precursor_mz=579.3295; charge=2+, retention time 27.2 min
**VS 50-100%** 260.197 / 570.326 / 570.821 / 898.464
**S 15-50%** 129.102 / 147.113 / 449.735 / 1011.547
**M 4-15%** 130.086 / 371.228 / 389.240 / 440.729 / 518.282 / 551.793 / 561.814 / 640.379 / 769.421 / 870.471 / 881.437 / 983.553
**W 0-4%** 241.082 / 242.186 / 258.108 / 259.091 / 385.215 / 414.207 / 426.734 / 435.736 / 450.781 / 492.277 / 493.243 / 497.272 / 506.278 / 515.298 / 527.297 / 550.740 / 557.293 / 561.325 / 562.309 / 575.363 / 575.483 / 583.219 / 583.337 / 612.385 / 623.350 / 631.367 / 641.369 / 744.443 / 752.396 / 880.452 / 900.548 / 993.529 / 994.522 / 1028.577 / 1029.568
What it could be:
1. QERLIEEIK (99%)
PTMs: none
Formula: C50H88N14O17
Theoretical neutral mass: 1156.6452 Da
Interpreted peaks: 570.821 (precursor-NH3²⁺) | 898.464 (b7) | 570.326 (precursor-H2O²⁺) | 260.197 (y2) | 147.113 (y1) | 1011.547 (b8) | 129.102 (y1-H2O) | 449.735 (b7²⁺) | 769.421 (b6) | 130.086 (y1-NH3) | 389.240 (y3) | 440.729 (b7-H2O²⁺) | 881.437 (b7-NH3) | 640.379 (b5) | 371.228 (y3-H2O) | 518.282 (y4) | 983.553 (a8) | 870.471 (a7) | 450.781 (y7²⁺) | 242.186 (y2-H2O) | 880.452 (b7-H2O) | 385.215 (b6²⁺) | 623.350 (b5-NH3) | 994.522 (b8-NH3) | 497.272 (b8-H2O²⁺) | 506.278 (b8²⁺) | 752.396 (b6-NH3) | 631.367 (y5) | 993.529 (b8-H2O) | 414.207 (b3) | 744.443 (y6) | 527.297 (b4) | 259.091 (EE internal) | 515.298 (y8²⁺) | 258.108 (b2) | 900.548 (y7) | 612.385 (a5) | 241.082 (b2-NH3)

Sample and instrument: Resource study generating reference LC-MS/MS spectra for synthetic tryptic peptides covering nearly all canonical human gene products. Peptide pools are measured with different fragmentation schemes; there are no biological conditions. Sample details: run type: standard. The fragments were produced by HCD. Sample: chemically synthesised peptides.